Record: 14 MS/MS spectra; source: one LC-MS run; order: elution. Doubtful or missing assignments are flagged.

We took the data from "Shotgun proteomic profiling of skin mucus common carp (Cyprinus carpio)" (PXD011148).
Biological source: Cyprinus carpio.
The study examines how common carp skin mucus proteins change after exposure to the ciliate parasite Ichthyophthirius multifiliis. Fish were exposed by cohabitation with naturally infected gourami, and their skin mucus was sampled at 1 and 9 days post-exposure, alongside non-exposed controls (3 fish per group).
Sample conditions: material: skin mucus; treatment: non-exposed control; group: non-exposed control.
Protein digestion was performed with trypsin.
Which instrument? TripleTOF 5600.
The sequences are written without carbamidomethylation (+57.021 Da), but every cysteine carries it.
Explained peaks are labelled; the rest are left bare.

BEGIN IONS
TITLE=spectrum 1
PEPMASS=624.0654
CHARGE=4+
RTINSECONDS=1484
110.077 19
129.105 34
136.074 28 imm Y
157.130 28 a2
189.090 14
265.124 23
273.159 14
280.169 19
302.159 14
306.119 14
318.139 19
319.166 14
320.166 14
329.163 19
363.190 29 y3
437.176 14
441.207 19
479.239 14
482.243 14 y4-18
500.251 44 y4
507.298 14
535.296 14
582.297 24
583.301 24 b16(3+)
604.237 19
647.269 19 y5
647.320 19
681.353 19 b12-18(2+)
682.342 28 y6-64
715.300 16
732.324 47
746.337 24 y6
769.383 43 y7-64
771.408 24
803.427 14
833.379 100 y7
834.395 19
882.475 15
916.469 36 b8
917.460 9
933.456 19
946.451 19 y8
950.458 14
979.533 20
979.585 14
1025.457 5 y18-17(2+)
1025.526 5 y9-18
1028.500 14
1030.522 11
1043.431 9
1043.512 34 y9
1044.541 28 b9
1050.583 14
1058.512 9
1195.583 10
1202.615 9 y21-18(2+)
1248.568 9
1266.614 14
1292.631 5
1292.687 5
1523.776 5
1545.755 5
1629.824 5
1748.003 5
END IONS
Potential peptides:
- AIKNM[+15.9949]DNIKATYAPLSVM[+15.9949]HSEK, highly likely

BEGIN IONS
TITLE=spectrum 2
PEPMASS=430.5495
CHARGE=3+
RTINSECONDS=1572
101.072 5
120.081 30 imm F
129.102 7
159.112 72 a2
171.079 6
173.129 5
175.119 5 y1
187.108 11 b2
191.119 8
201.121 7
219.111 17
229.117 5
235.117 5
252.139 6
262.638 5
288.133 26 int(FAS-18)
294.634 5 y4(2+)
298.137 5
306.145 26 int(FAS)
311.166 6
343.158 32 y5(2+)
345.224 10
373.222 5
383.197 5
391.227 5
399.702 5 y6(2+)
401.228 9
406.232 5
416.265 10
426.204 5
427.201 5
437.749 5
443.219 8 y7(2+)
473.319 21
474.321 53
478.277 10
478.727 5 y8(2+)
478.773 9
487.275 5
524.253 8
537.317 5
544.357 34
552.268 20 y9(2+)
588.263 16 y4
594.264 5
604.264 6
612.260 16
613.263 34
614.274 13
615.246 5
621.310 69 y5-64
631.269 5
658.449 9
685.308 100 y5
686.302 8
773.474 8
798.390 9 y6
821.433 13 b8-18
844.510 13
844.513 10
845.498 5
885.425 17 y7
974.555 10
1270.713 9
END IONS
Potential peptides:
- SVFASLPHM[+15.9949]ER, almost certain

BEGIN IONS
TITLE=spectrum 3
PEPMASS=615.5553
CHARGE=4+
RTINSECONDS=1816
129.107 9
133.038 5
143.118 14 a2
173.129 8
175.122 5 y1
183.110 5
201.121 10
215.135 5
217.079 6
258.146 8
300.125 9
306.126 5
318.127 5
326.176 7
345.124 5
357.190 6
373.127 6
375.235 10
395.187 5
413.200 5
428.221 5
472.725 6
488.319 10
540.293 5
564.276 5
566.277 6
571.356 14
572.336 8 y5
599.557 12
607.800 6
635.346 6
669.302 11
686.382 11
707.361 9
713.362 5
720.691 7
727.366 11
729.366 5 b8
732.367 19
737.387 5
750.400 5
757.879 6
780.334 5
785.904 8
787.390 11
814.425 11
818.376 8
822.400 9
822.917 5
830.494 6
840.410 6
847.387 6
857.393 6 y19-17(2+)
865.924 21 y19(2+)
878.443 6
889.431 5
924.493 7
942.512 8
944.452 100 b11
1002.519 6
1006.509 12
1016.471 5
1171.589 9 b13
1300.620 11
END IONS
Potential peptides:
- AVITTEGGTGGNIGGGSGGGWTPGRSR, about even

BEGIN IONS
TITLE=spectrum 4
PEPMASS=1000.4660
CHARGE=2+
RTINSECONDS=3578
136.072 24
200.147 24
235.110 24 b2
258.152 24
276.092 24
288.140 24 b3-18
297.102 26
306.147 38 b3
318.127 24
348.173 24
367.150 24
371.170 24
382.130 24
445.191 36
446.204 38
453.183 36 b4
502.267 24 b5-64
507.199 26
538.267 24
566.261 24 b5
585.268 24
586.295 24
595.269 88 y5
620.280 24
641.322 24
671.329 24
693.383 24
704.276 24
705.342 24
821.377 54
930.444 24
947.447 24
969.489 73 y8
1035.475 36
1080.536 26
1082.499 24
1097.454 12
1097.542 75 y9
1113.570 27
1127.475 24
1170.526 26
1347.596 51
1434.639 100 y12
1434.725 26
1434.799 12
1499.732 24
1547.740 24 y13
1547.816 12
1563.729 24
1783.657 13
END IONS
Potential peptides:
- YAAM[+15.9949]LSSYQFQVTSMEK, highly likely

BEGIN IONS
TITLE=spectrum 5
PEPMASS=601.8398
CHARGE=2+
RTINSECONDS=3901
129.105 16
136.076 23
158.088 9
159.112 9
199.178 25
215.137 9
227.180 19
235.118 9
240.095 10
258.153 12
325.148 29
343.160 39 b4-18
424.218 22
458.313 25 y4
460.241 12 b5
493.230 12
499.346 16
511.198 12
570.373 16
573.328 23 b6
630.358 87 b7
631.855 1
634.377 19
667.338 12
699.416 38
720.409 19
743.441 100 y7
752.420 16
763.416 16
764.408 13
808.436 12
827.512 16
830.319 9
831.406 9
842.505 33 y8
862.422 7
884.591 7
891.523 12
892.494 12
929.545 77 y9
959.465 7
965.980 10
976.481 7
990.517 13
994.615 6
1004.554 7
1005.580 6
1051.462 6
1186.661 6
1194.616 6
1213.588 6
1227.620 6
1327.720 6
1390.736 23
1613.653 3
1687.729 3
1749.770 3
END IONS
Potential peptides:
- SSVSVIGDILGR, almost certain

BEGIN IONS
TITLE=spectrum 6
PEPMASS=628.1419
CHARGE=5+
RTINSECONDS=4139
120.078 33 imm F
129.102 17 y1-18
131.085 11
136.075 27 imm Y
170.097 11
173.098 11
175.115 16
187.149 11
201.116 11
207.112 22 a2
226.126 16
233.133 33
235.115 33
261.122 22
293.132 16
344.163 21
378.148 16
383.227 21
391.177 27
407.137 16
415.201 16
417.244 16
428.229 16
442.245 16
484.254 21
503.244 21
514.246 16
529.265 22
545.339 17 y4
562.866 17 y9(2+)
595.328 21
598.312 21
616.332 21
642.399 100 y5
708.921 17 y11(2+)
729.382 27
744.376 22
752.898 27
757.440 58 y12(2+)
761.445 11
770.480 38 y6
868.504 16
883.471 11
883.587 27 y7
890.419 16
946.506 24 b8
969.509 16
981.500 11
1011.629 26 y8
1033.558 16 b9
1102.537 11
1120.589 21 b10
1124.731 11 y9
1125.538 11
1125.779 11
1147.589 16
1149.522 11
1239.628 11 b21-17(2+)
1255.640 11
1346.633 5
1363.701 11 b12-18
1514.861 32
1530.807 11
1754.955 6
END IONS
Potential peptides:
- SFTINRVQSSFNLEPYEIQIKPLREK, highly likely

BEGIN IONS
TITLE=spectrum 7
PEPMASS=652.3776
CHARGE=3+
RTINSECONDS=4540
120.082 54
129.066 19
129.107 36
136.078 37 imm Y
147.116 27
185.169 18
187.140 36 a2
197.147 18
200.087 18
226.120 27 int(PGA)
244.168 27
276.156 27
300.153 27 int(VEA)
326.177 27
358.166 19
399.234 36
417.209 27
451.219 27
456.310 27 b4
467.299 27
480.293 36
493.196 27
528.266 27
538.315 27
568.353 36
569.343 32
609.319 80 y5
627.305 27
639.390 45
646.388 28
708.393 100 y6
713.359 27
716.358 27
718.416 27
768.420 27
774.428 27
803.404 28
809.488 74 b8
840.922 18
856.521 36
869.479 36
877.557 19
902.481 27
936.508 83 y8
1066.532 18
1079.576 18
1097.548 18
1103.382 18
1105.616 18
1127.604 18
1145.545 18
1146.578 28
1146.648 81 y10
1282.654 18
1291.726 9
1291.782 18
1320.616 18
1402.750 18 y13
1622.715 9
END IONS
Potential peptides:
- TLKLPGAQPLEVVEAVYK, highly likely

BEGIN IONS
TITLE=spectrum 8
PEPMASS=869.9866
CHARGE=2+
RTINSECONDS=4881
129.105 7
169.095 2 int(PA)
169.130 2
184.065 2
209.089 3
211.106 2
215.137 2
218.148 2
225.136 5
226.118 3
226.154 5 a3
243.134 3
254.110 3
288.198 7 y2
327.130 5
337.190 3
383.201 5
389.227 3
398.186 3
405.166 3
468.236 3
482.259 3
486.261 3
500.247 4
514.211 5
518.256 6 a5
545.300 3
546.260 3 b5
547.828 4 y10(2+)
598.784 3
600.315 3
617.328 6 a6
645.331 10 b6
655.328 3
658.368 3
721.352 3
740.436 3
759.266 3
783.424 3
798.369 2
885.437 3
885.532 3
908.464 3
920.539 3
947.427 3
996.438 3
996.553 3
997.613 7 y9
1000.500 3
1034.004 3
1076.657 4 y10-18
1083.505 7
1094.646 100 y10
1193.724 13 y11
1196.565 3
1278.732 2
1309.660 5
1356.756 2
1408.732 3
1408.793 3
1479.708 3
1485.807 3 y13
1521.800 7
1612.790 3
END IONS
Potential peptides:
- GPVEYVPPATVEVLLR, highly likely

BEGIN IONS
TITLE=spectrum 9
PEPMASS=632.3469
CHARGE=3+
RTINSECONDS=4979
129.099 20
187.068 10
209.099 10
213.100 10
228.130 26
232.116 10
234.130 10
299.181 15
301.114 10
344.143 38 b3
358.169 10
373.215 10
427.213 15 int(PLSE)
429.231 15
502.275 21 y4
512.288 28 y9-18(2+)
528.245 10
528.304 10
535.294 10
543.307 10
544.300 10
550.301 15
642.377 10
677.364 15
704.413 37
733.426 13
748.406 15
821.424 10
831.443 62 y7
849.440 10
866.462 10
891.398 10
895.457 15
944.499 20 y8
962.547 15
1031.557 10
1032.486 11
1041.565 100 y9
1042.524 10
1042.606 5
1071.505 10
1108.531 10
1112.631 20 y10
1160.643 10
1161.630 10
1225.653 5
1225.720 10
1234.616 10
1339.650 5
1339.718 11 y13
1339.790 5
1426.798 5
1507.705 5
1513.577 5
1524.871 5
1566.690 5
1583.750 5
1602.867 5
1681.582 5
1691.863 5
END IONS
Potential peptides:
- IDDLVGGLAPLSELHAFK, highly likely

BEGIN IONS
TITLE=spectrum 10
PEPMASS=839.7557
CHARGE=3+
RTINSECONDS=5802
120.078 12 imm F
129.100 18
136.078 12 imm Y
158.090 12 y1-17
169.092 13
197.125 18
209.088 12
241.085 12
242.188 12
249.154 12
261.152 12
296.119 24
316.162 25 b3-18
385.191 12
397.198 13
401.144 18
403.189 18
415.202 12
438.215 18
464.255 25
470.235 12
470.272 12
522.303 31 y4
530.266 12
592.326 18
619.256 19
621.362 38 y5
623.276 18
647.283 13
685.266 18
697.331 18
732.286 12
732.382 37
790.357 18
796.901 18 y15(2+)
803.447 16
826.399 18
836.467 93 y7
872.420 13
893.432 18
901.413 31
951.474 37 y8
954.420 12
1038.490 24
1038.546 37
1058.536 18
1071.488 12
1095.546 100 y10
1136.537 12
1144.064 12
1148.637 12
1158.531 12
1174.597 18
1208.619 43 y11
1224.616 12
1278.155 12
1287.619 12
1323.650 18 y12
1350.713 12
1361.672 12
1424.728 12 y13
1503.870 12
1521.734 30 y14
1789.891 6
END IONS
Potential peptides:
- FVSISDLYAPTDLGSDSQVFISR, highly likely

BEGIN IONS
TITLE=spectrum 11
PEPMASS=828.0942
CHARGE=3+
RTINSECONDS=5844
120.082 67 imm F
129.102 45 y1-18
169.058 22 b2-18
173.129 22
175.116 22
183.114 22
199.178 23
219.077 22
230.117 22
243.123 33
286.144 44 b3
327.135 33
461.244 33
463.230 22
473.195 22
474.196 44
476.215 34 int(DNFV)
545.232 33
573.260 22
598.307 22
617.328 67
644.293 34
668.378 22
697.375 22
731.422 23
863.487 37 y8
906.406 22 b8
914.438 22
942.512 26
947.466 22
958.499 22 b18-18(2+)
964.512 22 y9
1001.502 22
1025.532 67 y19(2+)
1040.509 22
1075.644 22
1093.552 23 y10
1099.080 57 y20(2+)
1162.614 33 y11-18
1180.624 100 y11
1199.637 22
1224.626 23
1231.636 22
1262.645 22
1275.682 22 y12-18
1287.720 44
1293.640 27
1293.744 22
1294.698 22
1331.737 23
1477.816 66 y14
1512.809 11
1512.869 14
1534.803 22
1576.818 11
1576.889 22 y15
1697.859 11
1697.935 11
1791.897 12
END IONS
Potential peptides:
- EGVFPDNFVALLSETGKETLTSK, highly likely

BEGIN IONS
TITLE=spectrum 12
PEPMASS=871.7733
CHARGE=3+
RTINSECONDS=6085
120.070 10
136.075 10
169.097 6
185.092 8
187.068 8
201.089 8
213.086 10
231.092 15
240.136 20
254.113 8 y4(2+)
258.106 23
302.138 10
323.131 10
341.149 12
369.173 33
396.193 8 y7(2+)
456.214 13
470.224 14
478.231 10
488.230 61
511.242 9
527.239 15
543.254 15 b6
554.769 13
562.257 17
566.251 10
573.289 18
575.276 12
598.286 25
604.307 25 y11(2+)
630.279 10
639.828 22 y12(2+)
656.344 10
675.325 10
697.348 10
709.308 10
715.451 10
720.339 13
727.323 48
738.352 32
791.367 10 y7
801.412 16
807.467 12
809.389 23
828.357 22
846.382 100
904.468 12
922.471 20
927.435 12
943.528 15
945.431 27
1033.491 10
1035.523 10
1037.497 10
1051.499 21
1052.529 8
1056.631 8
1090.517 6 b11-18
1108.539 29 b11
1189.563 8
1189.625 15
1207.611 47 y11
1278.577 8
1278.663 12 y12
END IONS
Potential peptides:
- GIGSPMM[+15.9949]GLTFINAIVFGVQGNAM[+15.9949]R, about even
- GIGSPM[+15.9949]MGLTFINAIVFGVQGNAM[+15.9949]R, less likely

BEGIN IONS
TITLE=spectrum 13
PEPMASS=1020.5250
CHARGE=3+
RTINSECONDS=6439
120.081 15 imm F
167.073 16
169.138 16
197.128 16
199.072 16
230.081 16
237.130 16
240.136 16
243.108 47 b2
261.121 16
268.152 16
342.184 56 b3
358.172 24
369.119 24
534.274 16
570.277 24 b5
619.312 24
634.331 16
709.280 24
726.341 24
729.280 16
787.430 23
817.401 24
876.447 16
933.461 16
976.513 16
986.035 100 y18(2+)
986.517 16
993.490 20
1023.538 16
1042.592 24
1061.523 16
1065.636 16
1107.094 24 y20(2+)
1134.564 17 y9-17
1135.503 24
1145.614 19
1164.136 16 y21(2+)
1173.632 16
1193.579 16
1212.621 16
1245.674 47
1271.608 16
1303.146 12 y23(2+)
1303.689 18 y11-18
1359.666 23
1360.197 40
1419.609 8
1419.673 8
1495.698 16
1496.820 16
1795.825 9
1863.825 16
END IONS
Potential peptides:
- NQVLDYNEIPPALEAAGISVDRFIMQR, highly likely

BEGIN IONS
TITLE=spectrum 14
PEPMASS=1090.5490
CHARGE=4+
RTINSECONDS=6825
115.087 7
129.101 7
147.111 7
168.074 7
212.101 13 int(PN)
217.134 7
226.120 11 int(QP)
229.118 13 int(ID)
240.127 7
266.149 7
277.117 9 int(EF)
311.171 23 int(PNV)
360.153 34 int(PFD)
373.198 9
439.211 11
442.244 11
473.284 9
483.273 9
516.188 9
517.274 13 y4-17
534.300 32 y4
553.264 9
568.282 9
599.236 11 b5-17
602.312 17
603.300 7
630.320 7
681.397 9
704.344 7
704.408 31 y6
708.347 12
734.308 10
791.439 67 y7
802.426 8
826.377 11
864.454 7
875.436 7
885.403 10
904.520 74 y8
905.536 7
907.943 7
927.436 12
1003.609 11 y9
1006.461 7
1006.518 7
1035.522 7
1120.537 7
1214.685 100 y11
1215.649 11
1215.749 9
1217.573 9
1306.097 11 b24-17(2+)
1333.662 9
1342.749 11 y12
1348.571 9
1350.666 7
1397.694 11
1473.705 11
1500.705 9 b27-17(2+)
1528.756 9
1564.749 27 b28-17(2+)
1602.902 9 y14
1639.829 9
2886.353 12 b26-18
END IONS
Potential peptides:
- QQPFDSSAEKPQFPGASAEFIDHLEFIQPNVISGIPVYR, about even